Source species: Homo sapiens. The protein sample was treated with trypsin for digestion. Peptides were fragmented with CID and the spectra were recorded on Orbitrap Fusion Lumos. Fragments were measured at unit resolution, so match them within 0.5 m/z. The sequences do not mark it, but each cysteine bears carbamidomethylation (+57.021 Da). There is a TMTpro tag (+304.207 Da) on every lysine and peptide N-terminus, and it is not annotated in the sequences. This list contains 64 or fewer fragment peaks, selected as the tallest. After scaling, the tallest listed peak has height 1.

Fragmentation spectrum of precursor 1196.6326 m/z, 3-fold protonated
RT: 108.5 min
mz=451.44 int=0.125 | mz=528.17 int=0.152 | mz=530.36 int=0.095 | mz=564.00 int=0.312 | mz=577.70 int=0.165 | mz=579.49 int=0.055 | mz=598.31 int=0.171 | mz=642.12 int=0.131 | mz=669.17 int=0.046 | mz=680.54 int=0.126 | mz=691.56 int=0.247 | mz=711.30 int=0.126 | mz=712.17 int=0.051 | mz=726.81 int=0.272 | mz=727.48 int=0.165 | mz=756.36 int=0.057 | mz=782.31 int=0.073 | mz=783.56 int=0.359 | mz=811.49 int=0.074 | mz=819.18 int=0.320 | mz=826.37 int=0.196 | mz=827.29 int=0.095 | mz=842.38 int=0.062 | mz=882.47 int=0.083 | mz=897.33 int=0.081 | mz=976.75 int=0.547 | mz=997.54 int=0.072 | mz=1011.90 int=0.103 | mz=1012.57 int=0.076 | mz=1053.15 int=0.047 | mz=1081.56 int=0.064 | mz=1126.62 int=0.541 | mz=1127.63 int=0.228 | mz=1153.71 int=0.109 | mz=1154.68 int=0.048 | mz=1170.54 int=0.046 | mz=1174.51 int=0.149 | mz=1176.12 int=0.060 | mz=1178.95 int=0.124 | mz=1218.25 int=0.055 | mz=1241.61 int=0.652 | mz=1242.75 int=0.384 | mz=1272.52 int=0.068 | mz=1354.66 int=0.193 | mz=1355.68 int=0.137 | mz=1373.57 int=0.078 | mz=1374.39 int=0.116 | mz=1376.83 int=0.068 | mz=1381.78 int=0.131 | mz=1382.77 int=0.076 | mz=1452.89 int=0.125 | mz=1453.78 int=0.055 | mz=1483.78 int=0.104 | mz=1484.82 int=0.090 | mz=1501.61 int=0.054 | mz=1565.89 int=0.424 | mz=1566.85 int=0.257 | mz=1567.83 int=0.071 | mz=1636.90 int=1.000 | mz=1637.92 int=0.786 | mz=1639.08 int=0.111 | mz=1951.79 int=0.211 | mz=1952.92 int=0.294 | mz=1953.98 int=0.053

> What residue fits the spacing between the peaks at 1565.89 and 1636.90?
The observed gap, 71.01, agrees with the residue mass of alanine (A), 71.04.

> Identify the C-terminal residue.
Lysine, i.e. K.

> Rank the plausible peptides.
GPAPELQGVEVALAPEELELDPM[+15.9949]AMTQK (0.95)

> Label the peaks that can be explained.
y1 (451.44), y2 (579.49), y3 (680.54), y4 (811.49), y5 (882.47), y7 (1126.62), y7^2+ (564.00), y8 (1241.61), y9 (1354.66), y10 (1483.78), y14^2+ (976.75), y15^2+ (1011.90), y19^2+ (1218.25), b3 (530.36), b5 (756.36), b7 (997.54), b10^2+ (642.12), b11 (1381.78), b11^2+ (691.56), b12 (1452.89), b13 (1565.89), b13^2+ (783.56), b14 (1636.90), b14^2+ (819.18), b18^2+ (1053.15), b20^2+ (1174.51), y18^2+ or b9 (1153.71), y7 isotope (1127.63), y8 isotope (1242.75), y9 isotope (1355.68), b11 isotope (1382.77), b12 isotope (1453.78), y10 isotope (1484.82), b13 isotope (1566.85), b14 isotope (1637.92)

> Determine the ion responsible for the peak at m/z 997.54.
The identity of the m/z 997.54 peak is b7: the first 7 residues (GPAPELQ), charge 1+.

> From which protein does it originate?
Splicing factor 3B subunit 2 (SF3B2, Q13435), residues 816 to 843.

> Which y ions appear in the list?
y1, y2, y3, y4, y5, y7, y8, y9, y10, y14, y15 and y19.